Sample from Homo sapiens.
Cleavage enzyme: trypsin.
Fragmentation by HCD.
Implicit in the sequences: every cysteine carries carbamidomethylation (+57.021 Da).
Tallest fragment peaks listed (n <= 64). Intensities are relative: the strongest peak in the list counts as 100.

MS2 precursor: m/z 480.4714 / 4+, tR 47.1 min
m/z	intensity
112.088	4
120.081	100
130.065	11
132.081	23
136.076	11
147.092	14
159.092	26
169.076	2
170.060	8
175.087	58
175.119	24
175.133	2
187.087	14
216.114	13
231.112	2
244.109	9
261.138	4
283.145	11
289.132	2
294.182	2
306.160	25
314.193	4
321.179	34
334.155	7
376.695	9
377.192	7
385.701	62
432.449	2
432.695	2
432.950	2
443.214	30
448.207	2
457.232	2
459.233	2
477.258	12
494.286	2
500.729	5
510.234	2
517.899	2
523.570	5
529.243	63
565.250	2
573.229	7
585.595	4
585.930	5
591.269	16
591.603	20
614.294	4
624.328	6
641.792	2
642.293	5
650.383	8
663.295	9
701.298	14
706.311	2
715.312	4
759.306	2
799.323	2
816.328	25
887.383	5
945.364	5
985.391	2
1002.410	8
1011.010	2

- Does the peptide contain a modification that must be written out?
  None.

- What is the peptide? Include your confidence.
  FWGWGREDDEFYRR (near certain)

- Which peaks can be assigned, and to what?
  112.088 -> imm R-NH3, 120.081 -> imm F, 136.076 -> imm Y, 159.092 -> imm W, 175.119 -> y1, 216.114 -> int. WG-CO, 244.109 -> int. WG, 306.160 -> a2, 314.193 -> y2-NH3, 321.179 -> y4++, 334.155 -> b2, 376.695 -> y5-H2O++, 385.701 -> y5++, 443.214 -> y6++, 448.207 -> y10+++, 457.232 -> int. GWGR, 477.258 -> y3-NH3, 494.286 -> y3, 500.729 -> y7++, 510.234 -> y11+++, 529.243 -> y12+++, 565.250 -> y8++, 591.269 -> y13+++, 591.603 -> y13+++ iso1, 624.328 -> y4-NH3, 663.295 -> y10-NH3++

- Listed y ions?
  y1, y3, y4, y5, y6, y7, y8, y10, y11, y12 and y13.